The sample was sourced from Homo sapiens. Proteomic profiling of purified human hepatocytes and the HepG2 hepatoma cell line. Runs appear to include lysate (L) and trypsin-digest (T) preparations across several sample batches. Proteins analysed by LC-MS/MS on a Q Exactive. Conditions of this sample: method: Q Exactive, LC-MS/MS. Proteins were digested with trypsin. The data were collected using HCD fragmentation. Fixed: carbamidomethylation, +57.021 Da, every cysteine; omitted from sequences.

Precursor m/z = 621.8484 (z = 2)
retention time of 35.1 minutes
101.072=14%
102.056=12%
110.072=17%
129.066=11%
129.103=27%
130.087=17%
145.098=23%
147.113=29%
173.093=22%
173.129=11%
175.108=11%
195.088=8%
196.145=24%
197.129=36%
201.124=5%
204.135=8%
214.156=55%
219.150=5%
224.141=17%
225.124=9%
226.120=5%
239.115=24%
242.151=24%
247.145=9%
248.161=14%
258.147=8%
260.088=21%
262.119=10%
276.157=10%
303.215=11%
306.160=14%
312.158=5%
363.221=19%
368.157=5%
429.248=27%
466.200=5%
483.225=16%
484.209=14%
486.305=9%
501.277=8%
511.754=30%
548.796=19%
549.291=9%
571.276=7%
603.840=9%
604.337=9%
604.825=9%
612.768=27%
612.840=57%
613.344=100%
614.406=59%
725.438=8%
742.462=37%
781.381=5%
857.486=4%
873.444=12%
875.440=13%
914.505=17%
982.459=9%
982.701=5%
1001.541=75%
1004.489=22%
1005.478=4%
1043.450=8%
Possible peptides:
#1 QLSGDQPTIRK [99%]
PTMs: none
Error: +7.6 ppm
Share of listed intensity explained: 62%
Bonds covered: 7 of 10
Neutral mass: 1241.682 Da
Residues the ladder does not order: Q1-L2, P7-I9
Peaks accounted for: 101.072 [a1], 129.103 [y1-H2O], 130.087 [y1-NH3], 147.113 [y1], 173.129 [int(LS-CO)], 201.124 [int(LS)], 214.156 [a2], 224.141 [b2-H2O], 225.124 [b2-NH3], 226.120 [int(QP)], 242.151 [b2], 258.147 [int(LSG)], 260.088 [int(SGD)], 303.215 [y2], 312.158 [b3-NH3], 363.221 [y6-NH3(2+)], 429.248 [y7(2+)], 483.225 [b5-H2O], 484.209 [b5-NH3], 501.277 [y9(2+)], 548.796 [b10(2+)], 549.291 [y10-NH3(2+)], 612.840 [p-H2O(2+)], 613.344 [p-NH3(2+)], 614.406 [y5], 725.438 [y6-NH3], 742.462 [y6], 857.486 [y7], 914.505 [y8], 1001.541 [y9]